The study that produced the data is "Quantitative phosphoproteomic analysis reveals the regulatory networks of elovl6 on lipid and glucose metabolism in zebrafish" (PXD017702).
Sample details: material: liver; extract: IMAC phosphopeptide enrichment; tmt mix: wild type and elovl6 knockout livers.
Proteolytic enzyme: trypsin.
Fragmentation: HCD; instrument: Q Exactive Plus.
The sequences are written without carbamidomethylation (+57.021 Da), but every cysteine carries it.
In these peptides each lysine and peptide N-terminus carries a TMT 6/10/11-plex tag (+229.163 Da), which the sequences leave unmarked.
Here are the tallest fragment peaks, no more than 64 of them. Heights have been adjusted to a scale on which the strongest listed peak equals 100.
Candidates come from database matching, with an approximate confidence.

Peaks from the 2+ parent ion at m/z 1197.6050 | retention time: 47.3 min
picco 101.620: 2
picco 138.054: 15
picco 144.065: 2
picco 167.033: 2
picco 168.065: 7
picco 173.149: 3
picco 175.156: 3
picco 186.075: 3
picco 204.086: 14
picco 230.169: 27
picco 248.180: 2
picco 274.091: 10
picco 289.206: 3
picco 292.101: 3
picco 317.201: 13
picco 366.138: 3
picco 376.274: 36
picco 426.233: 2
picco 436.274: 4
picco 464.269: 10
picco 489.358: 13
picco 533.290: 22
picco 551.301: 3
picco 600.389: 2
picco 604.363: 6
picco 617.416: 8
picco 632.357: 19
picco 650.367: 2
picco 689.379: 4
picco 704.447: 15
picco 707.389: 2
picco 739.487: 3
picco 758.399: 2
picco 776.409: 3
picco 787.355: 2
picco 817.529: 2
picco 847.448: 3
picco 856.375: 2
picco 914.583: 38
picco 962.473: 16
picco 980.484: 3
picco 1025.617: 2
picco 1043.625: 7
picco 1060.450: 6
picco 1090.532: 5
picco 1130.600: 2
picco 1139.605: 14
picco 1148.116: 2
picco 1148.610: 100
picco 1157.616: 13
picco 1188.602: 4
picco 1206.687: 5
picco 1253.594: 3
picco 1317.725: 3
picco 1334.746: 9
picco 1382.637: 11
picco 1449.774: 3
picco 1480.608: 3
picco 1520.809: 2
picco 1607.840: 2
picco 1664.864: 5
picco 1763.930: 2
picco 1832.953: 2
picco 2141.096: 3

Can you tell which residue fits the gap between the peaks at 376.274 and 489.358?
Peak-to-peak difference 113.084; matches leucine or isoleucine (L/I), residue mass 113.084.

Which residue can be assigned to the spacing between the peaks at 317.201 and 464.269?
The gap comes to 147.068. The residue that fits is phenylalanine (F), residue mass 147.068.

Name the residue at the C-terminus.
Lysine (K)

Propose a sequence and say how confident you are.
SFS[+79.9663]VGSADQYEPLSQIK
Confidence: 0.99

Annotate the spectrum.
230.169: cleaved tag
289.206: a1
317.201: b1
376.274: y1
426.233: int. PLSQ
436.274: a2
464.269: b2
489.358: y2
533.290: b3-H3PO4
600.389: y3-NH3
617.416: y3
632.357: b4-H3PO4
689.379: b5-H3PO4
704.447: y4
776.409: b6-H3PO4
787.355: b5
817.529: y5
847.448: b7-H3PO4
856.375: b6-H2O
914.583: y6
962.473: b8-H3PO4
1025.617: y7-H2O
1043.625: y7
1060.450: b8
1090.532: b9-H3PO4
1148.610: p-H3PO4++
1188.602: p-H2O++
1206.687: y8
1253.594: b10-H3PO4
1317.725: y9-NH3
1334.746: y9
1382.637: b11-H3PO4
1449.774: y10
1480.608: b11
1520.809: y11
1607.840: y12
1664.864: y13
1763.930: y14
1832.953: y15-H3PO4

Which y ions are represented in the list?
y1, y2, y3, y4, y5, y6, y7, y8, y9, y10, y11, y12, y13 and y14.

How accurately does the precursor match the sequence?
By calculation the m/z is 1197.6034, which means an error of +1.4 ppm.